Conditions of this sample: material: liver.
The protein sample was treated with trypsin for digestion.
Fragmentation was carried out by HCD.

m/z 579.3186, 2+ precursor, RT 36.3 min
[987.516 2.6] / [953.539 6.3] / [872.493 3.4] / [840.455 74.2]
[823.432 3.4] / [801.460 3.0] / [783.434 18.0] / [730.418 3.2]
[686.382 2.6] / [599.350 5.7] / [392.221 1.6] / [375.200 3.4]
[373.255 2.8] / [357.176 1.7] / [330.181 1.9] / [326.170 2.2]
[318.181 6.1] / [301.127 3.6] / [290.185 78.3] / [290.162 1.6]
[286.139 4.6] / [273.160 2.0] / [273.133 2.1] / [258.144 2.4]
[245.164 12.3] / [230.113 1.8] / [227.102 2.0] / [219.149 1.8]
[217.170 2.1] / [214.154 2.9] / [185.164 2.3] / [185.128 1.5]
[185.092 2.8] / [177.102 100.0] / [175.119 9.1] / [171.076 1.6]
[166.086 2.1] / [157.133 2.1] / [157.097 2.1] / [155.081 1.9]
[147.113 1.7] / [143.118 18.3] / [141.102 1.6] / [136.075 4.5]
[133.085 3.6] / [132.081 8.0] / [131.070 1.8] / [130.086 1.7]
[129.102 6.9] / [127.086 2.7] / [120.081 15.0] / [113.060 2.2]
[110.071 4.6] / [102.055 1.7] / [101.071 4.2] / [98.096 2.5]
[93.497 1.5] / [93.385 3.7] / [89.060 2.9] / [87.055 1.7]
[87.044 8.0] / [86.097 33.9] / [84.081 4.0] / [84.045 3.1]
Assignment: (cam)-FIGPSPEVVR, favoured, 80%
Explained peaks:
84.045,imm(E-H2O)
86.097,imm(L/I)
102.055,imm(E)
120.081,imm(F)
127.086,internal GP-CO
155.081,internal GP
157.097,internal PS-CO
175.119,y1
177.102,a1
185.092,internal PS
227.102,internal PE
290.185,a2
318.181,b2
326.170,internal PEV
373.255,y3
375.200,b3
392.221,y7++
599.350,y5
686.382,y6
783.434,y7
823.432,y8-NH3
840.455,y8
953.539,y9